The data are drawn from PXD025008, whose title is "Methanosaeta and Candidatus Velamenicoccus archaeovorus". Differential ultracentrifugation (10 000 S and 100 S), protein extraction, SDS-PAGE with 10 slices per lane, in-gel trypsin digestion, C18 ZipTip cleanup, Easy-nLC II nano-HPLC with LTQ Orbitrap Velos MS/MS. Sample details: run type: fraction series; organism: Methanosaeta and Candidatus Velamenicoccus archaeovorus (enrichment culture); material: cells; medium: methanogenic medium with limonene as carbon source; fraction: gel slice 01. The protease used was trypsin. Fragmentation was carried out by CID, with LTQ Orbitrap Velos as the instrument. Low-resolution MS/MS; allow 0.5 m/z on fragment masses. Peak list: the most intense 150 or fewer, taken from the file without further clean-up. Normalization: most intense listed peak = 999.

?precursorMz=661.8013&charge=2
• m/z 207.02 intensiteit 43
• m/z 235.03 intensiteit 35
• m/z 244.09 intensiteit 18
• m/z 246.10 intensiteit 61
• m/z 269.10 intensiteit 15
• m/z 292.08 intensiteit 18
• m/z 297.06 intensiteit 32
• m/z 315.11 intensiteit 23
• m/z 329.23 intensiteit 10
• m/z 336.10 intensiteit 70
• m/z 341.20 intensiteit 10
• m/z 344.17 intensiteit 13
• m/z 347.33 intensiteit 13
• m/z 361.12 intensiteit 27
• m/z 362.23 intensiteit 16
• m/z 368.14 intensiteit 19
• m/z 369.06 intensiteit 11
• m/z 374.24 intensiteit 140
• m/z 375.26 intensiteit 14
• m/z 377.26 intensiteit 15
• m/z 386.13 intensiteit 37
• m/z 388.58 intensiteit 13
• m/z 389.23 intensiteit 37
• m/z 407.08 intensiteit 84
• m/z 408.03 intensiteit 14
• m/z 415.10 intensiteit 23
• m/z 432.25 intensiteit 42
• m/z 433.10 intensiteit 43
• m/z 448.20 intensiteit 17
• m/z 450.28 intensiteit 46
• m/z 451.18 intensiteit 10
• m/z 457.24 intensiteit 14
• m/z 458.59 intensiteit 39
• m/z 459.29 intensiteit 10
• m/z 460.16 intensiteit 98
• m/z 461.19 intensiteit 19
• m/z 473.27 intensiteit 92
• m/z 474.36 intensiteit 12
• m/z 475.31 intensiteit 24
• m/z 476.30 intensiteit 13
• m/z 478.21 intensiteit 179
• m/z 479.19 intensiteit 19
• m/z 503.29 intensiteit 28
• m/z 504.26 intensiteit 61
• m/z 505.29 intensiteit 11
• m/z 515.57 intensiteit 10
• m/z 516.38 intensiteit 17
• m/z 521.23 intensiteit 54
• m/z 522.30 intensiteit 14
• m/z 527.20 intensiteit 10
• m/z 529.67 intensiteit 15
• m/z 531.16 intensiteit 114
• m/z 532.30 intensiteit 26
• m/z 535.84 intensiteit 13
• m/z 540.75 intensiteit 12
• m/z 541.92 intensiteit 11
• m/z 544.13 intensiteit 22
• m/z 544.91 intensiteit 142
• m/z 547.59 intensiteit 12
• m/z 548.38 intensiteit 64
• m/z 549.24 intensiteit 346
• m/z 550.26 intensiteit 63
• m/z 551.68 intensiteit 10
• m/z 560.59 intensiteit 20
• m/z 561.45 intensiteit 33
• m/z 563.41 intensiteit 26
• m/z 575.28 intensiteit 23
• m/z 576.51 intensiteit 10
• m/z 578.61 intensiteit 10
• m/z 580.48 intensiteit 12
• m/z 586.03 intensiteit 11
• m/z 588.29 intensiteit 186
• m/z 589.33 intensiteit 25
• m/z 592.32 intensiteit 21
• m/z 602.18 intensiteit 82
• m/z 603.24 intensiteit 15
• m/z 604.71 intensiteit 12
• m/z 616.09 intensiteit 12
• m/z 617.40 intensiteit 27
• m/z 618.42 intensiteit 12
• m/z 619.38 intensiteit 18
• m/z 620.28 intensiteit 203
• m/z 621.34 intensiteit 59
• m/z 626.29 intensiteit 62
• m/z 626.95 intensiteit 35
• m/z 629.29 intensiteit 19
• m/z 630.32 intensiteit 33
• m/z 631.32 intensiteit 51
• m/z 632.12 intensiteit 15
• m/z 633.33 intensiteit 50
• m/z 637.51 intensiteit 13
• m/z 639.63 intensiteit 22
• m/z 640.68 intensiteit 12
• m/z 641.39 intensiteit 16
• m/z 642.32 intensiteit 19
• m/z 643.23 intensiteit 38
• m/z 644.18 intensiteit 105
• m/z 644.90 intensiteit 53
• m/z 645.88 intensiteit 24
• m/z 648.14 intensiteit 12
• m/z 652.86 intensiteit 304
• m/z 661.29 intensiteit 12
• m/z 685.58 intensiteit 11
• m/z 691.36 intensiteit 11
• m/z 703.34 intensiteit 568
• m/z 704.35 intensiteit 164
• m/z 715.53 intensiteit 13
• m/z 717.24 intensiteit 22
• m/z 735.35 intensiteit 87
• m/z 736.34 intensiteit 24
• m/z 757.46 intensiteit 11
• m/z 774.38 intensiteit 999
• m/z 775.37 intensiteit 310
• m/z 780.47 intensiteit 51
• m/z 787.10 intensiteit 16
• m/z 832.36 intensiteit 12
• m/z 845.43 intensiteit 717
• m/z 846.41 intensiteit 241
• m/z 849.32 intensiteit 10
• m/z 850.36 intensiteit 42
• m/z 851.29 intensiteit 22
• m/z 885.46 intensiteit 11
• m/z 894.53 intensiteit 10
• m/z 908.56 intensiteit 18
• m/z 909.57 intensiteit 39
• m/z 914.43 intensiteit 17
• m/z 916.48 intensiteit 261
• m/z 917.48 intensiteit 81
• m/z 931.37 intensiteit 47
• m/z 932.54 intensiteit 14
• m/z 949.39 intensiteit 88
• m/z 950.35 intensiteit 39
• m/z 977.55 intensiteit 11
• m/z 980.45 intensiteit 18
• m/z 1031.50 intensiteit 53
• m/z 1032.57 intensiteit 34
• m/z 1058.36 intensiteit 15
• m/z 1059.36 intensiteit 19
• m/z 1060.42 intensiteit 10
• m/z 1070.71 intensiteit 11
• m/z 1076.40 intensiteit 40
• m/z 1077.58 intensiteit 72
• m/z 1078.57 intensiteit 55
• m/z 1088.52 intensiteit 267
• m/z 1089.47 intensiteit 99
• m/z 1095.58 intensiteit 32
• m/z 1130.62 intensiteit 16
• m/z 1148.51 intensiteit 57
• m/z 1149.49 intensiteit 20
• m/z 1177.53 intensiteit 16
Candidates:
#1 AYGDAAADDVQAR (prob. 0.99)
Mods: none | Elemental formula: C54H83N17O22 | Calculated monoisotopic mass: 1321.5899 Da | Error: -1.4 ppm | Share of listed intensity explained: 76% | Backbone bonds with an ion: 12 of 12 | Observed mass: 1321.588 Da
Fragment annotation: y2 246.10; y3 374.24; y4 473.27; y5 588.29; y6 703.34; y7 774.38; y8 845.43; y9 916.48; y10 1031.50; y11 1088.52; y11 2+ 544.91; y12 2+ 626.29; b2 235.03; b4 407.08; b5 478.21; b6 549.24; b7 620.28; b8 735.35; b9 850.36; b10 949.39; b11 1077.58; b12 1148.51; b4-H2O 389.23; b5-H2O 460.16; b6-H2O 531.16; b7-H2O 602.18; b8-H2O 717.24; b10-H2O 931.37; a6 521.23; a7 592.32; precursor-H2O 2+ 652.86; y3 isotope 375.26; b4 isotope 408.03; b5-H2O isotope 461.19; y4 isotope 474.36; b5 isotope 479.19; b6-H2O isotope 532.30; b6 isotope 550.26; y5 isotope 589.33; b7-H2O isotope 603.24; b7 isotope 621.34; y6 isotope 704.35; b8 isotope 736.34; y7 isotope 775.37; y8 isotope 846.41; b9 isotope 851.29; y9 isotope 917.48; b10-H2O isotope 932.54; b10 isotope 950.35; y10 isotope 1032.57; b11 isotope 1078.57; y11 isotope 1089.47; b12 isotope 1149.49